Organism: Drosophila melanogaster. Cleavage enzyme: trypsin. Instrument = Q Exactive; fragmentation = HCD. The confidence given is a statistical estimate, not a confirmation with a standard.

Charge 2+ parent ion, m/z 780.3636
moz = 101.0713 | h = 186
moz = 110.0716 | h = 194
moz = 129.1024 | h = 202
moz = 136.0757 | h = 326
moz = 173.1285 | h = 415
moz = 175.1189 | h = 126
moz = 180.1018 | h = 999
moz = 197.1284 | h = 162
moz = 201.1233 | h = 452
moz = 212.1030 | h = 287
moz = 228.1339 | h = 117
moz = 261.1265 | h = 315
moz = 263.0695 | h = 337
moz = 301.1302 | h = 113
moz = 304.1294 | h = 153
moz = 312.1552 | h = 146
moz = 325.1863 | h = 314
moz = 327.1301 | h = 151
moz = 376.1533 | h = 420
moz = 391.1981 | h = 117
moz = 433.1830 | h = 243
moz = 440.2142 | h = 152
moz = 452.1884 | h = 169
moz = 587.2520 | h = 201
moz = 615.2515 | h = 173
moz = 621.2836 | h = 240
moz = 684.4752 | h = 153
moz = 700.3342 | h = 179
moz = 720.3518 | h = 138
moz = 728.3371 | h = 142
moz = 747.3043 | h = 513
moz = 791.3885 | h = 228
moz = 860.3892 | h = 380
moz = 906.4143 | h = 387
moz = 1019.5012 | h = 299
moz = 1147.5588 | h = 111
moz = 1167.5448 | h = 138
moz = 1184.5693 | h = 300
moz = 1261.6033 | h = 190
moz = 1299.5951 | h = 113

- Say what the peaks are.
  433.18 is y(3)+ | 747.30 is y(6)+ | 860.39 is y(7)+ | 1184.57 is y(10)+ | 1299.60 is y(11)+ | 261.13 is b(2)+ | 376.15 is b(3)+ | 587.25 is b(5)+ | 700.33 is b(6)+ | 1167.54 is y(10)-NH3+ | 197.13 is b(2)-CH4SO+ | 312.16 is b(3)-CH4SO+ | 325.19 is int PNI | 327.13 is int DPN | 440.21 is int DPNI | 452.19 is int GQEH | 101.07 is imm(Q) | 110.07 is imm(H) | 136.08 is imm(Y)

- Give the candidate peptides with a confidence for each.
  * IM[+15.9949]DPNIIGQEHYN, confident, 99%

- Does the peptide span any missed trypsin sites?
  Zero.

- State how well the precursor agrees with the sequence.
  Computed m/z 780.3616, giving +2.6 ppm error.

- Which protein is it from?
  ATP synthase subunit beta, mitochondrial (ATPsynbeta, Q05825), residues 384 to 396 (other genes whose proteins hold it: 1).